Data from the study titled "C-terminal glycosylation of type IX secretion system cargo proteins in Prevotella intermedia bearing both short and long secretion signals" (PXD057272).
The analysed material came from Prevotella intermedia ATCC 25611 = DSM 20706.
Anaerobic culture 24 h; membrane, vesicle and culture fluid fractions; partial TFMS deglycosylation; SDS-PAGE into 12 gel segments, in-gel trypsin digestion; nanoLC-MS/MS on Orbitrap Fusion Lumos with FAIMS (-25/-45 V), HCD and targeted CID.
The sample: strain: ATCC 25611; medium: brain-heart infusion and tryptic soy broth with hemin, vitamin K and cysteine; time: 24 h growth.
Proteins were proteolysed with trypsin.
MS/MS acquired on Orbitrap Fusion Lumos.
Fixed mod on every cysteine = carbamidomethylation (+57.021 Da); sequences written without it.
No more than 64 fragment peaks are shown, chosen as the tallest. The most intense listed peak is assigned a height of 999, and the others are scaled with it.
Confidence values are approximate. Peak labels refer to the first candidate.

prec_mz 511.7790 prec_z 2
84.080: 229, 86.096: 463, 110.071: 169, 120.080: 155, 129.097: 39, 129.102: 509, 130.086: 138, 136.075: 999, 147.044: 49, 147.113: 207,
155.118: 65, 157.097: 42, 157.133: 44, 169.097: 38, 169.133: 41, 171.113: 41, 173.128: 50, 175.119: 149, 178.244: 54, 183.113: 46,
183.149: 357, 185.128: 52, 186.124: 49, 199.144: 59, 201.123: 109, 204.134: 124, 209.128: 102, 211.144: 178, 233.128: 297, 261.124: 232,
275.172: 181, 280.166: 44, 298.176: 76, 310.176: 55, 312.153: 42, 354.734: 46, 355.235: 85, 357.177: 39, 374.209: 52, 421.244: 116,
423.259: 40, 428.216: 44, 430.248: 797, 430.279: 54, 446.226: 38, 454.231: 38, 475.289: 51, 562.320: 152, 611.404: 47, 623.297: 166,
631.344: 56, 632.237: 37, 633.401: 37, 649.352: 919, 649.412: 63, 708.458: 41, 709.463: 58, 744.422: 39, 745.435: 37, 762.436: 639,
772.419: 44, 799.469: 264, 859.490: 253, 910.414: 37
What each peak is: 147.11 [y1 +K], 204.13 [y2 +G], 275.17 [y3 +A], 475.29 [y5 +SL], 562.32 [y6 +S], 649.35 [y7 +S], 762.44 [y8 +L], 859.49 [y9 +P], 430.25 [y9²⁺], 261.12 [b2 +YP], 374.21 [b3 +L], 129.10 [y1-H2O], 130.09 [y1-NH3], 186.12 [y2-H2O], 631.34 [y7-H2O], 744.42 [y8-H2O], 421.24 [y9-H2O²⁺], 233.13 [a2], 157.13 [LA-CO internal], 173.13 [LS-CO internal], 183.11 [LS-H2O internal], 183.15 [PL-CO internal], 185.13 [LA internal], 201.12 [LS internal], 211.14 [PL internal], 280.17 [PLS-H2O internal], 298.18 [PLS internal], 84.08 [imm K-NH3], 86.10 [imm L/I], 136.08 [imm Y]
Call: YPLSSSLAGK
Match probability: 99%
Other contenders: -
Modified residues: none
Monoisotopic mass: 1021.5444 Da
Backbone bonds with an ion: 8 of 9
Stretches of unproven order: S6-L7